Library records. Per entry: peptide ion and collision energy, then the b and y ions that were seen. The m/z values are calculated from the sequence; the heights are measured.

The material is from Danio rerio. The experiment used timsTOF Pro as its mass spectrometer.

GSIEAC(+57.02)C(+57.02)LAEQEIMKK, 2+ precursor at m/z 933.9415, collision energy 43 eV
258.1448|98 <b3>
275.2078|87 <y2>
387.1874|18 <b4>
406.2483|100 <y3>
458.2245|73 <b5>
519.3323|43 <y4>
618.2552|32 <b6>
648.3749|45 <y5>
776.4335|50 <y6>
778.2858|57 <b7>
891.3699|22 <b8>
905.4761|32 <y7>
962.4070|15 <b9>
976.5132|95 <y8>
1089.5973|88 <y9>
1091.4496|78 <b10>
1249.6279|33 <y10>
1348.5508|77 <b12>
1461.6349|20 <b13>
1480.6957|43 <y12>
1609.7383|38 <y13>

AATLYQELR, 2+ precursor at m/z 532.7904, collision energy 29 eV
244.1292|7 <b3>
288.2030|9 <y2>
357.2133|9 <b4>
417.2456|23 <y3>
520.2766|9 <b5>
545.3042|30 <y4>
648.3351|5 <b6>
708.3675|100 <y5>
777.3777|7 <b7>
821.4516|22 <y6>
890.4618|2 <b8>
922.4993|18 <y7>
993.5364|5 <y8>

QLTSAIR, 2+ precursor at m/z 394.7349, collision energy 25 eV
242.1499|5 <b2>
288.2030|43 <y2>
343.1976|25 <b3>
359.2401|41 <y3>
430.2296|17 <b4>
446.2722|82 <y4>
547.3198|100 <y5>
614.3508|7 <b6>
660.4039|30 <y6>

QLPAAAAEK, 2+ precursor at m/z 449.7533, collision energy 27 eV
242.1499|20 <b2>
276.1554|38 <y2>
347.1925|62 <y3>
418.2296|47 <y4>
489.2668|35 <y5>
560.3038|100 <y6>
623.3511|13 <b7>
657.3566|51 <y7>
752.3937|32 <b8>
770.4407|20 <y8>

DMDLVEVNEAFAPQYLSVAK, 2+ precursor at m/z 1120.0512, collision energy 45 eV
218.1499|44 <y2>
362.1017|37 <b3>
404.2504|100 <y4>
475.1857|38 <b4>
517.3344|11 <y5>
574.2542|38 <b5>
703.2967|8 <b6>
802.3651|37 <b7>
808.4564|24 <y7>
905.5091|30 <y8>
976.5462|38 <y9>
1045.4507|22 <b9>
1116.4878|10 <b10>
1123.6146|9 <y10>
1194.6517|10 <y11>
1263.5562|46 <b11>
1334.5933|8 <b12>
1437.7373|22 <y13>
1665.8483|9 <y15>

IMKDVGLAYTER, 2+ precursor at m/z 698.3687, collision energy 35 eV
245.1318|5 <b2>
304.1616|7 <y2>
373.2268|2 <b3>
405.2092|14 <y3>
488.2537|45 <b4>
568.2726|8 <y4>
587.3221|24 <b5>
639.3097|24 <y5>
644.3436|5 <b6>
752.3937|11 <y6>
757.4277|15 <b7>
809.4152|100 <y7>
828.4648|1 <b8>
908.4836|27 <y8>
991.5281|3 <b9>
1023.5106|17 <y9>
1151.6055|9 <y10>
1282.6460|3 <y11>

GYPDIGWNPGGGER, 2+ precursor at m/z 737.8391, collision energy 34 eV
318.1448|13 <b3>
361.1830|78 <y3>
433.1718|33 <b4>
475.2260|70 <y5>
546.2559|37 <b5>
572.2787|100 <y6>
603.2773|39 <b6>
686.3217|57 <y7>
789.3566|13 <b7>
872.4009|67 <y8>
903.3995|54 <b8>
929.4224|30 <y9>
1042.5065|31 <y10>
1057.4738|18 <b10>
1254.5862|57 <y12>

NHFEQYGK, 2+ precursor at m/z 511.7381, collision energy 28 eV
204.1343|26 <y2>
367.1976|75 <y3>
399.1775|38 <b3>
495.2562|73 <y4>
528.2201|81 <b4>
624.2988|62 <y5>
656.2787|100 <b5>
771.3672|32 <y6>
819.3420|27 <b6>
876.3635|32 <b7>

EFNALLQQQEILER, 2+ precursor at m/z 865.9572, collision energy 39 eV
277.1183|46 <b2>
304.1616|41 <y2>
391.1612|42 <b3>
417.2456|44 <y3>
462.1983|46 <b4>
530.3297|23 <y4>
575.2824|100 <b5>
659.3723|22 <y5>
688.3665|24 <b6>
787.4308|32 <y6>
816.4250|29 <b7>
915.4894|38 <y7>
944.4836|11 <b8>
1043.5480|22 <y8>
1072.5422|34 <b9>
1156.6321|33 <y9>
1269.7162|37 <y10>
1340.7533|31 <y11>
1454.7961|26 <y12>

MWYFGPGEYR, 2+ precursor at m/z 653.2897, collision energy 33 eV
318.1271|19 <b2>
338.1823|50 <y2>
481.1904|63 <b3>
524.2463|23 <y4>
621.2991|34 <y5>
628.2588|16 <b4>
678.3206|100 <y6>
685.2803|8 <b5>
825.3890|44 <y7>
839.3545|8 <b7>
968.3971|20 <b8>
988.4523|27 <y8>
1174.5316|9 <y9>